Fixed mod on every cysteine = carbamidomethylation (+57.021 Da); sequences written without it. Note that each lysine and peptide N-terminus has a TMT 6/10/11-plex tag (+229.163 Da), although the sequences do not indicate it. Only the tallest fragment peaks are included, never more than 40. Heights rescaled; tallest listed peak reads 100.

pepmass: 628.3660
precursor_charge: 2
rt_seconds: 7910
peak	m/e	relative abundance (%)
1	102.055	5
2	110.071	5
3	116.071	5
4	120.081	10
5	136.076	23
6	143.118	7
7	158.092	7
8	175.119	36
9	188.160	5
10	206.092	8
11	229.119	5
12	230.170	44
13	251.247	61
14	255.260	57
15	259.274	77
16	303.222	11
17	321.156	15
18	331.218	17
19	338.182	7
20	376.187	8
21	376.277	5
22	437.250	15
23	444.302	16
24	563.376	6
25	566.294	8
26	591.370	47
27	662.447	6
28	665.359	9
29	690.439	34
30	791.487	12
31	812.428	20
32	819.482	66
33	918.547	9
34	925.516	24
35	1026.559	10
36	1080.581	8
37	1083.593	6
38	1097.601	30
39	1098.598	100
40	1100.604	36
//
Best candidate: TIFVEVYR [almost certain]
Theoretical neutral mass: 1254.7175 Da; Cleavages seen: 7 of 7; Taxon: Mytilus galloprovincialis; Order not fixed by the main ion series: none
Fragment ions: 102.06 imm. E, 120.08 imm. F, 136.08 imm. Y, 158.09 y1-NH3, 175.12 y1, 229.12 internal VE, 230.17 intact tag, 303.22 a1, 321.16 y2-NH3, 331.22 b1, 338.18 y2, 376.19 internal FVE, 437.25 y3, 444.30 b2, 563.38 a3, 566.29 y4, 591.37 b3, 662.45 a4, 665.36 y5, 690.44 b4, 791.49 a5, 812.43 y6, 819.48 b5, 918.55 b6, 925.52 y7

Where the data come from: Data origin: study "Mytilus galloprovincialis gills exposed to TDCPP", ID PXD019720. Biological source: Mytilus galloprovincialis. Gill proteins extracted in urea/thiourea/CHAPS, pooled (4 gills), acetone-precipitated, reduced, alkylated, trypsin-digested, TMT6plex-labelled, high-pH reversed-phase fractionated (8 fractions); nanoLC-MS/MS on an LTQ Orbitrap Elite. Sample details: run type: fraction series; material: gills; mixed conditions: control, solvent control (acetone) and TDCPP 10 µg/L at 7 and 28 days; extract: high pH reversed-phase peptide fraction; fraction: fraction 6. Peptides were produced with trypsin as the protease. The instrument in this experiment was LTQ Orbitrap Elite.